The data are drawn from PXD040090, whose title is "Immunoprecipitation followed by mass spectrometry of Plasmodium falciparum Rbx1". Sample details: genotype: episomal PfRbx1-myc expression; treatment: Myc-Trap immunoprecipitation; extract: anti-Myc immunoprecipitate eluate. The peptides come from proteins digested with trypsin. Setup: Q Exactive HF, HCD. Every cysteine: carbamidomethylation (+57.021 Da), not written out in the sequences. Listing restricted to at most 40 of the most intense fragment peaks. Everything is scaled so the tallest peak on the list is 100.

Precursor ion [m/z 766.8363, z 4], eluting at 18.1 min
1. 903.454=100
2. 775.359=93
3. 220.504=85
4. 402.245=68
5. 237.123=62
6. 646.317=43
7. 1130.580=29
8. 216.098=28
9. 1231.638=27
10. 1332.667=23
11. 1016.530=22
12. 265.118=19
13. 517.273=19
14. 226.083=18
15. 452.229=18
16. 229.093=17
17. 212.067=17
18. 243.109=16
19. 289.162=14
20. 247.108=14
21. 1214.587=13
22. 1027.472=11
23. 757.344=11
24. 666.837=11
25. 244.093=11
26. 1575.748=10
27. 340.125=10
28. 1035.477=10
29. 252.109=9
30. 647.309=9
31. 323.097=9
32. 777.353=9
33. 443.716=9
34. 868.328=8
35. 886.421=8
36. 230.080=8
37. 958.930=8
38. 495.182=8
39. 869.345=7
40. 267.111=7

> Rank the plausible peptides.
YTNNQNMEHNENNETTNIKEEDLNR - 0.99

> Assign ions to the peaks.
289.162 [y2], 402.245 [y3], 517.273 [y4], 646.317 [y5], 775.359 [y6], 903.454 [y7], 452.229 [y7(2+)], 1016.530 [y8], 1130.580 [y9], 1231.638 [y10], 1332.667 [y11], 666.837 [y11(2+)], 1575.748 [y13], 1035.477 [y17(2+)], 777.353 [y19(3+)], 265.118 [b2], 757.344 [y6-H2O], 886.421 [y7-NH3], 443.716 [y7-NH3(2+)], 247.108 [b2-H2O], 237.123 [a2], 216.098 [internal TN], 226.083 [internal NE-H2O], 229.093 [internal NN], 243.109 [internal NQ], 244.093 [internal NE], 252.109 [internal HN], 267.111 [internal EH]

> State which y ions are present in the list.
y2, y3, y4, y5, y6, y7, y8, y9, y10, y11, y13, y17 and y19.

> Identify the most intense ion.
m/z 903.454 is identified as y7, representing the last 7 residues (KEEDLNR), charge 1+.

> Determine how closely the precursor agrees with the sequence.
Referenced to the computed m/z of 766.8379, the error is -2.1 ppm.